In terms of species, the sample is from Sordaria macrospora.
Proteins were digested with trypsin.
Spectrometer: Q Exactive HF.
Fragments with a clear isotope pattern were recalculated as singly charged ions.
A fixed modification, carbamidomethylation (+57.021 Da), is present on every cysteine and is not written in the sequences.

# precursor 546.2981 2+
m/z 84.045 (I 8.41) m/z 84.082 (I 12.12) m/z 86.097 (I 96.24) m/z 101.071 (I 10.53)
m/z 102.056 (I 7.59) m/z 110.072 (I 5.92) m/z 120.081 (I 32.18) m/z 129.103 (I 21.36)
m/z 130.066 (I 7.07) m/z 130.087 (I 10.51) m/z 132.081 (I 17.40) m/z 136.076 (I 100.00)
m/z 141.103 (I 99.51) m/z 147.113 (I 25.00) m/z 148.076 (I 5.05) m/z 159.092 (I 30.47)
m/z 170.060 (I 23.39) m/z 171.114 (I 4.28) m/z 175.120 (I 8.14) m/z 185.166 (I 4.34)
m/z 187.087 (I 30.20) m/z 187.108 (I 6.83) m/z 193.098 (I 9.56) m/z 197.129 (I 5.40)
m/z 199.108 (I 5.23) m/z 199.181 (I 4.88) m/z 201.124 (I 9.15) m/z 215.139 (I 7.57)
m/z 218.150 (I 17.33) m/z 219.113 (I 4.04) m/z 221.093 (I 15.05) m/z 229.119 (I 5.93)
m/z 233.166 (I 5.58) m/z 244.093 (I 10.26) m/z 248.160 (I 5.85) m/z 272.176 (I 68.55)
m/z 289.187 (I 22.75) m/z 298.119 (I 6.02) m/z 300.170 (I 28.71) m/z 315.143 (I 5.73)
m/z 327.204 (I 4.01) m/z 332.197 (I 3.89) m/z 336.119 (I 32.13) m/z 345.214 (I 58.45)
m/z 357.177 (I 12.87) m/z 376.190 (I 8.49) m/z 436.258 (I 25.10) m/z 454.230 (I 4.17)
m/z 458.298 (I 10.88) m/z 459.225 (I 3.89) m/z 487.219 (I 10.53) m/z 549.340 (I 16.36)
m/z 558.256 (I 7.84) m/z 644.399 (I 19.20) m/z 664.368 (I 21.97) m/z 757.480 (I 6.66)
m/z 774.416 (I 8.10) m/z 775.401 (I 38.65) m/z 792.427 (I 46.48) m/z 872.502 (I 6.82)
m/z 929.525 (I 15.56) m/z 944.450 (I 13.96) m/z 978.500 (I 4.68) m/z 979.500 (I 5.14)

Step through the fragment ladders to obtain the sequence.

Precursor: m/z 546.2981; charge: 2+; neutral mass: 1090.582 Da.

The y series goes from the C-terminus, and its starting value is water plus a proton (19.018):
y1 147.113: +128.095 = K
y2 218.150: +71.037 = A
y3 289.187: +71.037 = A
y4 436.258: +147.071 = F
y5 549.340: +113.082 = L/I
y6 664.368: +115.028 = D
y7 792.427: +128.059 = Q
y8 978.500: +186.073 = W
Final y -> MH+: 113.09 = L/I

Calculated mass 1090.581 Da; matched peptide LWQDIFAAK. Telling L from I takes more than these masses.

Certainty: very high
Identified fragments:
84.045	imm Q-NH3
84.082	imm K-NH3
86.097	imm L/I
101.071	imm Q
120.081	imm F
129.103	y_1-H2O
130.087	y_1-NH3
147.113	y_1
159.092	imm W
201.124	y_2-NH3
218.150	y_2
219.113	internal FA
229.119	internal DI
244.093	internal QD
272.176	a_2
289.187	y_3
300.170	b_2
315.143	internal WQ
332.197	internal IFA
357.177	internal QDI
376.190	internal DIF
436.258	y_4
549.340	y_5
664.368	y_6
774.416	y_7-H2O
775.401	y_7-NH3
792.427	y_7
978.500	y_8
979.500	y_8 13C